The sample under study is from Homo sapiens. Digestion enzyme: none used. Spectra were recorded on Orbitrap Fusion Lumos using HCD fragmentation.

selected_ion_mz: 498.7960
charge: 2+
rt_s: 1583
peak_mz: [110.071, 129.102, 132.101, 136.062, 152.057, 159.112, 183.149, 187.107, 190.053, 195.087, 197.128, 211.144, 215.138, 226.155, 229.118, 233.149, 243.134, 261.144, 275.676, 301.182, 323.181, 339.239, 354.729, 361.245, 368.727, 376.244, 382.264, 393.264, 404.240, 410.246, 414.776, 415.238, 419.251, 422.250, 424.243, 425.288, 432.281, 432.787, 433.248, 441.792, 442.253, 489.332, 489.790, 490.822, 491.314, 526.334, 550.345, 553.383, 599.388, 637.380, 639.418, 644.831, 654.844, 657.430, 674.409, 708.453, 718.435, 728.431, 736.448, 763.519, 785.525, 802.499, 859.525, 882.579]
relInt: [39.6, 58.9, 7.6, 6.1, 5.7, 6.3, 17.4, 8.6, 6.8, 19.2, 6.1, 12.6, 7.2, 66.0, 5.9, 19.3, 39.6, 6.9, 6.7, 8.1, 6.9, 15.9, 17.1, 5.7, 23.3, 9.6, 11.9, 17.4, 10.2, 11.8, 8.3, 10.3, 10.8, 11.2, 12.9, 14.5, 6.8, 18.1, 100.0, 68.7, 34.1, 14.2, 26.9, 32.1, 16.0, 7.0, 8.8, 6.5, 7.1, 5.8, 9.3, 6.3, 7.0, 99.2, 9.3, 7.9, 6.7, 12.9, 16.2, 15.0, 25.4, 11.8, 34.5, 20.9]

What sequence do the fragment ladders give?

The uncharged mass of the precursor at m/z 498.7960 (2+) is 995.577 Da.

We read the y series from the C-terminus, starting from water plus a proton (19.018):
y1 132.101: +113.083 = L/I
y2 261.144: +129.043 = E
y? 674.409: +413.265 = an unread stretch
y? 802.499: +128.090 = K
y? 859.525: +57.026 = G
Gap between the last y ion and the whole peptide (MH+): 137.06 = H

b fragments, read from the N-terminus, starting with one proton (1.007):
b2 195.087: +194.080 = a gap consistent with G + H
b3 323.181: +128.094 = K
b4 422.250: +99.069 = V
b5 550.345: +128.095 = K
b6 637.380: +87.035 = S
b7 736.448: +99.068 = V
Difference between MH+ less water and the last b ion: 242.13 = a gap consistent with E + L/I, or K + N

Answer: the peptide is HGKVKSVEL, with calculated mass 995.576 Da. The mass differences alone cannot distinguish L from I.

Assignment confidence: confident, 99%
Fragment ions: 132.101 [y1 +L], 261.144 [y2 +E], 674.409 [y6], 802.499 [y7 +K], 859.525 [y8 +G], 195.087 [b2 +HG], 323.181 [b3 +K], 422.250 [b4 +V], 550.345 [b5 +K], 275.676 [b5++], 637.380 [b6 +S], 736.448 [b7 +V], 368.727 [b7++], 433.248 [b8++ +E], 243.134 [y2-H2O], 404.240 [b4-H2O], 718.435 [b7-H2O], 424.243 [b8-H2O++], 708.453 [a7], 489.790 [prec-H2O++], 110.071 [imm H]
Apparently also in the isolation window: LPKPKAKTL, charge 2, m/z 498.33; its peaks: 211.144 [b2], 233.149 [y2], 339.239 [b3], 361.245 [y3], 432.281 [y4], 657.430 [y6], 763.519 [b7], 785.525 [y7], 882.579 [y8]